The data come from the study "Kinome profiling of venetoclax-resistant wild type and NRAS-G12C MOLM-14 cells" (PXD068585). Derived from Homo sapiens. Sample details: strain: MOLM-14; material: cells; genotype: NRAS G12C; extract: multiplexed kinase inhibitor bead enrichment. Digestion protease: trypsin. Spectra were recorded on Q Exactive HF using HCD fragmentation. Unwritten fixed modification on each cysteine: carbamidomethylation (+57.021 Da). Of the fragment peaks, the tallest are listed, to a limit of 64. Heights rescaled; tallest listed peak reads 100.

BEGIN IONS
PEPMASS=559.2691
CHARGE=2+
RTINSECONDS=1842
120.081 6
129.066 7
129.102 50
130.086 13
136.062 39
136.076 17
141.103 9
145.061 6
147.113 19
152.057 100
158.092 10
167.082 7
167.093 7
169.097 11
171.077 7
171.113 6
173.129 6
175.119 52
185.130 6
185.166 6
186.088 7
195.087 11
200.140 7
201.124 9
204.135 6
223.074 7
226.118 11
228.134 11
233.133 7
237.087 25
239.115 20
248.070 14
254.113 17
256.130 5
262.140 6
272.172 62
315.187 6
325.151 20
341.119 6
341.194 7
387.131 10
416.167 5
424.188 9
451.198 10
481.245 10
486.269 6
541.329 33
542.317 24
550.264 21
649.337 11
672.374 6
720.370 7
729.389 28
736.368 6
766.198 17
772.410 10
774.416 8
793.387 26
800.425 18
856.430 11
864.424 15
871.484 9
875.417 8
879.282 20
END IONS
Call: (+42.01)-NPAGSVVM(+15.99)ER 80%
Observed mass: 1116.524 Da
Peak labels:
| m/z | ion |
|---|---|
| 175.119 | y1 |
| 729.389 | y7-CH4SO |
| 793.387 | y7 |
| 237.087 | b2-NH3 |
| 550.264 | y4 |
| 325.151 | b3 |
| 800.425 | y8-CH4SO |
| 254.113 | b2 |
| 864.424 | y8 |
| 649.337 | y5 |
| 226.118 | a2 |
| 451.198 | y3 |
| 158.092 | y1-NH3 |
| 481.245 | y9++ |
| 129.066 | a1 |
| 736.368 | y6 |
| 486.269 | y4-CH4SO |